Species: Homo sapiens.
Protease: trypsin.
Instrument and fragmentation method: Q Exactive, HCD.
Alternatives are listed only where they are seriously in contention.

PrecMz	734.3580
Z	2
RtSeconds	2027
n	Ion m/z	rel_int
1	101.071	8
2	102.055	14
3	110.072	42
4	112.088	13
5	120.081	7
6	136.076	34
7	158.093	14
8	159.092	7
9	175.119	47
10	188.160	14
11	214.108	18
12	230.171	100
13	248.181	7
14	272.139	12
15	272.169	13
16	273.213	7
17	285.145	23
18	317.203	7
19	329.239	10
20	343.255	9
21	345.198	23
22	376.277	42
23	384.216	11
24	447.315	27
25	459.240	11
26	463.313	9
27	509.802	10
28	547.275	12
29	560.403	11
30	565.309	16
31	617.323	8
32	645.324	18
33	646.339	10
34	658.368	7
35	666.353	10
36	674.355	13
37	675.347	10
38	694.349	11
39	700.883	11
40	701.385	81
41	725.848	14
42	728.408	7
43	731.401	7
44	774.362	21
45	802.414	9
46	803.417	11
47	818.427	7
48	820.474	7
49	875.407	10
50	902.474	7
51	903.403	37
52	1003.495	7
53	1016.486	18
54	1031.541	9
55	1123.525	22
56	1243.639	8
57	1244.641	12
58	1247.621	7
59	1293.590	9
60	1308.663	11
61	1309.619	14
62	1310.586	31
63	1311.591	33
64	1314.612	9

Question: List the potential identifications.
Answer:
1. (tmt)-DNWEELYNR - secure, 99%

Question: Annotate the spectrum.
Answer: 102.055 [E immonium], 112.088 [R-NH3 immonium], 136.076 [Y immonium], 158.093 [y1-NH3], 159.092 [W immonium], 175.119 [y1], 230.171 [cleaved tag], 272.139 [y2-NH3], 317.203 [a1], 345.198 [b1], 459.240 [b2], 565.309 [y4], 617.323 [a3], 645.324 [b3], 694.349 [y5], 725.848 [p-NH3++], 774.362 [b4], 875.407 [a5], 903.403 [b5], 1016.486 [b6], 1123.525 [y8], 1293.590 [b8]

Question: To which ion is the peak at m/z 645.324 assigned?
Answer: The identity of the m/z 645.324 peak is b3: the first 3 residues (DNW), charge 1+.

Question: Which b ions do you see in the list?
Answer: b1, b2, b3, b4, b5, b6 and b8.

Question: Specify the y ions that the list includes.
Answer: y1, y4, y5 and y8.

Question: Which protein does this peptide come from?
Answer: Puromycin-sensitive aminopeptidase (NPEPPS, P55786), residues 833 to 841.